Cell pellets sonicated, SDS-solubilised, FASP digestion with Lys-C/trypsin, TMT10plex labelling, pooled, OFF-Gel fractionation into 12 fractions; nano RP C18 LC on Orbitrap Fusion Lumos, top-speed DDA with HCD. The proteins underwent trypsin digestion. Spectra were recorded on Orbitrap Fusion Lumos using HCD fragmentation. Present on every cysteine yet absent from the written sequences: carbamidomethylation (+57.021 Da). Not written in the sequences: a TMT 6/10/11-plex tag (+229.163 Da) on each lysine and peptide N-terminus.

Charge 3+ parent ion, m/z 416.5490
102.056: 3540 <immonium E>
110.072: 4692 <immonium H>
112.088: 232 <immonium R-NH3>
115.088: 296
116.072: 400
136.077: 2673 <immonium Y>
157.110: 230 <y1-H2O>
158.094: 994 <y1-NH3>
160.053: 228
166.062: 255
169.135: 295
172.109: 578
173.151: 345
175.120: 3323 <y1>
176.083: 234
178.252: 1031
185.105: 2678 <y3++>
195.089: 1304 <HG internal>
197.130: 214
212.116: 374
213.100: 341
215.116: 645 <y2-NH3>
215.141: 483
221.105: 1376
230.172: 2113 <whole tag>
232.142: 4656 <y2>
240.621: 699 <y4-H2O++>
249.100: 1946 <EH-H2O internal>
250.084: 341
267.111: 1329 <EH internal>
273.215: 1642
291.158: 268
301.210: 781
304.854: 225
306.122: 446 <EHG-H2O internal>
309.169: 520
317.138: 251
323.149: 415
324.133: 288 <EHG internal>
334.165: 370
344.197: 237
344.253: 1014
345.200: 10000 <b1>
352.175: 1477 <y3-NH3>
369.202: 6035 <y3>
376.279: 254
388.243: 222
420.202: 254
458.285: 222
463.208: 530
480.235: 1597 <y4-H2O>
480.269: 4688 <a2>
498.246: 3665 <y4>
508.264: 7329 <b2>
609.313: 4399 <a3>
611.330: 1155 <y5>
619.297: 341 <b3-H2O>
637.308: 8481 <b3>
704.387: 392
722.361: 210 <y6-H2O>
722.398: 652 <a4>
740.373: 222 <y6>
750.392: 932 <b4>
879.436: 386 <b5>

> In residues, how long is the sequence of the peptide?
It contains 8 residues.

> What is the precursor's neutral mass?
It comes to 1246.625 Da, via (m/z − 1.00728) × 3.

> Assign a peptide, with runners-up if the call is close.
DYELEHGR
Certainty: 99%